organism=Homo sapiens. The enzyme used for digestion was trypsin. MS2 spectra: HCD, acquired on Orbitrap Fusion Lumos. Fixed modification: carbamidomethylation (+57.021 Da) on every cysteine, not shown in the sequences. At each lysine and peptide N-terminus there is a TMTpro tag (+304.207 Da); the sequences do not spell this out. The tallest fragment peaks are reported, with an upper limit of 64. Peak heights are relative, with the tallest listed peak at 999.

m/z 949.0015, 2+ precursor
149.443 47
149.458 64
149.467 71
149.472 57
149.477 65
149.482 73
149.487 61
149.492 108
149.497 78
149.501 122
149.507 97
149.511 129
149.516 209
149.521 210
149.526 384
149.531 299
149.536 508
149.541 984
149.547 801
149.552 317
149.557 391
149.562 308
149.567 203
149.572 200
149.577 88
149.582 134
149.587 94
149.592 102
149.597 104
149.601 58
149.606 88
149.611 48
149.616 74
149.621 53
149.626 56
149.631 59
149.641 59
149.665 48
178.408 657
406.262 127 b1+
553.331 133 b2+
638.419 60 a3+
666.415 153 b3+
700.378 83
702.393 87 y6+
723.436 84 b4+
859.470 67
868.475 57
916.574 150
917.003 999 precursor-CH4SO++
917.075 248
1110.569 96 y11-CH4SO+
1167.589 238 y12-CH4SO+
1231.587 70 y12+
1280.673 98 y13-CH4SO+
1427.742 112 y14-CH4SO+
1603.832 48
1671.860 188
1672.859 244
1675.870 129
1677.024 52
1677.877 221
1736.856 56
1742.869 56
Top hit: TFIGPGGNM[Oxidation]PGYLRP
Assignment confidence: uncertain, 55%
Other contenders: TFIGP[Oxidation]GGNMPGYLRP (outside chance, 10%); another sequence or form (outside chance, 35%)
Neutral mass: 1895.988 Da